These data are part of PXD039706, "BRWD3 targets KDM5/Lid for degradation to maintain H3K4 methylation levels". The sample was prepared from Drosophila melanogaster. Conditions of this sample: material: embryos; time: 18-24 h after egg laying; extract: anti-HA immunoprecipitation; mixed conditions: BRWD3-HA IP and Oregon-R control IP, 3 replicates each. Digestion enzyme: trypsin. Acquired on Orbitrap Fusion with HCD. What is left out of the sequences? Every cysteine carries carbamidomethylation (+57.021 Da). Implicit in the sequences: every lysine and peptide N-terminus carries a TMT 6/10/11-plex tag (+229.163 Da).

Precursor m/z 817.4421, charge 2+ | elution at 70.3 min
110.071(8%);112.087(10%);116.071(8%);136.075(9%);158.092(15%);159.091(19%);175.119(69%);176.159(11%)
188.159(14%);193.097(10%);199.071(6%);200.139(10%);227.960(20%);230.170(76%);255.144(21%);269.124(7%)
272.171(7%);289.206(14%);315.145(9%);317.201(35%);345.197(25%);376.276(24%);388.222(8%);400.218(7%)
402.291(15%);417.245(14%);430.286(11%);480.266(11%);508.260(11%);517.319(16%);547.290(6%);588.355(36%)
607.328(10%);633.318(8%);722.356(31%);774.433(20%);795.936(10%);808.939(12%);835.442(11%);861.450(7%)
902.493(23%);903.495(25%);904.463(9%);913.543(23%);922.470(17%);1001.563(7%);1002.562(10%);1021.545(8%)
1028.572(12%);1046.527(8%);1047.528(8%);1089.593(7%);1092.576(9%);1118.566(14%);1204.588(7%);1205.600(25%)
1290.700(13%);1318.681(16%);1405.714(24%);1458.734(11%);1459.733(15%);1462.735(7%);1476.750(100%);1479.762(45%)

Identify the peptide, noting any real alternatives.
SLSAWQVSELER (confidence 0.99)

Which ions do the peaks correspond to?
112.087 immonium R-NH3, 158.092 y1-NH3, 159.091 immonium W, 175.119 y1, 230.170 cleaved tag, 289.206 a1, 317.201 b1, 400.218 y3-NH3, 402.291 a2, 417.245 y3, 430.286 b2, 517.319 b3, 588.355 b4, 633.318 y5, 774.433 b5, 902.493 b6, 903.495 b6 M+1, 1001.563 b7, 1046.527 y8, 1047.528 y8 M+1, 1204.588 y10

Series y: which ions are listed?
y1, y3, y5, y8 and y10.

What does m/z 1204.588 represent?
m/z: 1204.588 | Ion: y10 | Description: the last 10 residues (SAWQVSELER), charge 1+

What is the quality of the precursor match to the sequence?
Theory gives m/z 817.4410; the error is then +1.4 ppm.

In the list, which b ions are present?
b1, b2, b3, b4, b5, b6 and b7.